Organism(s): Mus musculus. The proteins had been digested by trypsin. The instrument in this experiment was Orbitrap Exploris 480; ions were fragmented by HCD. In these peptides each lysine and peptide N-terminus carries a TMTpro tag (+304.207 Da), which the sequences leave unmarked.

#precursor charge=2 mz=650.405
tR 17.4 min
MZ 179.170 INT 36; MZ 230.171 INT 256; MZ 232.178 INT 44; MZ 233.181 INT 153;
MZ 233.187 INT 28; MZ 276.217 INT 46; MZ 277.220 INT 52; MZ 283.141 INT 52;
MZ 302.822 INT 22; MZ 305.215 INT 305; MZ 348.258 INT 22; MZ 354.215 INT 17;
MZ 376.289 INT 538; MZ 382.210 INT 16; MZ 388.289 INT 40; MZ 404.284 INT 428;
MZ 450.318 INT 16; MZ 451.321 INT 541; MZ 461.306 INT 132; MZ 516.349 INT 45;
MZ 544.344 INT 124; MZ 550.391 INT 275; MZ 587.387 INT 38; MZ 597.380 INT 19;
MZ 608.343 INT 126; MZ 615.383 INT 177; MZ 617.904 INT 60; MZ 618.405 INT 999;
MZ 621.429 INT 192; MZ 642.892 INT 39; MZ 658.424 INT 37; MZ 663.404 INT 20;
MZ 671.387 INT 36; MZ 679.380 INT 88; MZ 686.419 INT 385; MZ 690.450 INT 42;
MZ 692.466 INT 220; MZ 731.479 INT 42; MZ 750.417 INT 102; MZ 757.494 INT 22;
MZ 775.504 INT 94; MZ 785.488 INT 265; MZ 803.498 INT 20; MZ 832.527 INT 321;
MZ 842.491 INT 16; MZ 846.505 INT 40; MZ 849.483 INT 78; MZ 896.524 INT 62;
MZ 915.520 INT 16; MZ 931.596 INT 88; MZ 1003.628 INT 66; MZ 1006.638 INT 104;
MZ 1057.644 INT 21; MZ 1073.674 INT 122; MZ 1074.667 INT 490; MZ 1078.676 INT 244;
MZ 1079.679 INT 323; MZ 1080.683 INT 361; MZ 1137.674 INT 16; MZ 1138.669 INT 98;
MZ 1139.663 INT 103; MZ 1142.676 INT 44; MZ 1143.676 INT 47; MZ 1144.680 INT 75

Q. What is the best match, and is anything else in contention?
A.
1) VGM(+15.99)AAVK, probability 99%

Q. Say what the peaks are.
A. y1 at 451.321, y2 at 550.391, y3 at 621.429, y4 at 692.466, y6 at 896.524, b1 at 404.284, b2 at 461.306, b3 at 608.343, b4 at 679.380, b5 at 750.417, b6 at 849.483, y5-CH4SO at 775.504, y6-CH4SO at 832.527, b3-CH4SO at 544.344, b4-CH4SO at 615.383, b5-CH4SO at 686.419, b6-CH4SO at 785.488, a1 at 376.289, parent-CH4SO 2+ at 618.405, cleaved tag at 305.215

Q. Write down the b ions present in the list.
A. b1, b2, b3, b4, b5 and b6.

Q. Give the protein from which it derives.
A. Long-chain fatty acid transport protein 5 (Slc27a5, Q4LDG0), residues 593 to 599.